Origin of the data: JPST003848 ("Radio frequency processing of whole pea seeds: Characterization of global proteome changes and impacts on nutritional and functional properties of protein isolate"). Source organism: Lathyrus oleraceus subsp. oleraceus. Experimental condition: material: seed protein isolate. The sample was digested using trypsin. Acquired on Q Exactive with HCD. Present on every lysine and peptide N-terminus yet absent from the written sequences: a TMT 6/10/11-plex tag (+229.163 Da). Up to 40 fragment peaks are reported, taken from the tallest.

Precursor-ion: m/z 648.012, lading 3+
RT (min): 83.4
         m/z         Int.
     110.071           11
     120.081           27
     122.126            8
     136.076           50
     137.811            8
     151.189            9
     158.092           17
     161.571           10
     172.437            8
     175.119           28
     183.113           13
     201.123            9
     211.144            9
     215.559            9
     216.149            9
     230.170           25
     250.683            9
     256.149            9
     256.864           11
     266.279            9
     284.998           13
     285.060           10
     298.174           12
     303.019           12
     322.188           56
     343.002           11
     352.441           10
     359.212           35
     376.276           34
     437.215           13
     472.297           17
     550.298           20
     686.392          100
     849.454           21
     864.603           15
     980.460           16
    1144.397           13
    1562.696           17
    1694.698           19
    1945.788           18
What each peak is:
- immonium F, 120.081
- immonium Y, 136.076
- y1-NH3, 158.092
- y1, 175.119
- whole tag, 230.170
- y2, 322.188
- b1, 359.212
- y3, 437.215
- b2, 472.297
- y4, 550.298
- b4, 686.392
- b5, 849.454
- y8, 980.460
Candidate: ELVDYLEVSDLDFR [0.90]
Mods: only the fixed ones; Molecular formula: C85[13C]4H137N18[15N]O29; Calculated mass: 1940.9934 Da; Bond coverage: 9 of 13; Protein: AP-1 complex subunit gamma (KIW84_023209, A0A9D4YCD8); Protein positions: 388-401; Protein's organism: Pisum sativum; Measured neutral mass: 1941.014 Da